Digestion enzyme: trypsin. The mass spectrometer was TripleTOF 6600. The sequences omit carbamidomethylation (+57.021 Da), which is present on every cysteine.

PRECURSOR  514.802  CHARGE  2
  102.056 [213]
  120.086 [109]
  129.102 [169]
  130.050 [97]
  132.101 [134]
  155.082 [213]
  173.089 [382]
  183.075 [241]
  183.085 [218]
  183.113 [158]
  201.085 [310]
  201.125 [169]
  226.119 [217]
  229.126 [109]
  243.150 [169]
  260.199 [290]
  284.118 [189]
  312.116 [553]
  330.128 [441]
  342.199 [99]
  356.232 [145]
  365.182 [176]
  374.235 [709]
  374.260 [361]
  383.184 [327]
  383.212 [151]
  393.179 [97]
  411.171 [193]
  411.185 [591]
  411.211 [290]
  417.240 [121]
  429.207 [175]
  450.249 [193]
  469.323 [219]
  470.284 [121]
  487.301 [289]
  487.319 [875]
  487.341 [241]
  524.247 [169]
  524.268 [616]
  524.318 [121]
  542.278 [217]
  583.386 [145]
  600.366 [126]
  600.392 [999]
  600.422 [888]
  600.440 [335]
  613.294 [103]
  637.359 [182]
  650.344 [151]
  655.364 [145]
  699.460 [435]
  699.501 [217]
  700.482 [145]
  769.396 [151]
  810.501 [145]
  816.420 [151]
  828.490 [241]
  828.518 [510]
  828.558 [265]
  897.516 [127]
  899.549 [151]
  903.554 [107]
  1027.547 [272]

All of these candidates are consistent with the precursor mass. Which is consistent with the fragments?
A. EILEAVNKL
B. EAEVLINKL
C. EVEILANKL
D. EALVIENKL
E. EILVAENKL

Choose B, EAEVLINKL. A count of matched b and y ions gives 7 for A, 12 for B, 7 for C, 9 for D and 7 for E.

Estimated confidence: secure, 99%
Peak annotations: 600.392 (y5), 487.319 (y4), 374.235 (y3), 524.268 (b5-H2O), 411.185 (b4-H2O), 312.116 (b3-H2O), 828.518 (y7), 330.128 (b3), 699.460 (y6), 173.089 (a2), 201.085 (b2), 260.199 (y2), 183.075 (b2-H2O), 542.278 (b5), 102.056 (a1), 637.359 (b6-H2O), 769.396 (b7), 899.549 (y8), 583.386 (y5-NH3), 655.364 (b6), 810.501 (y7-H2O), 132.101 (y1), 897.516 (b8), 342.199 (int EVL)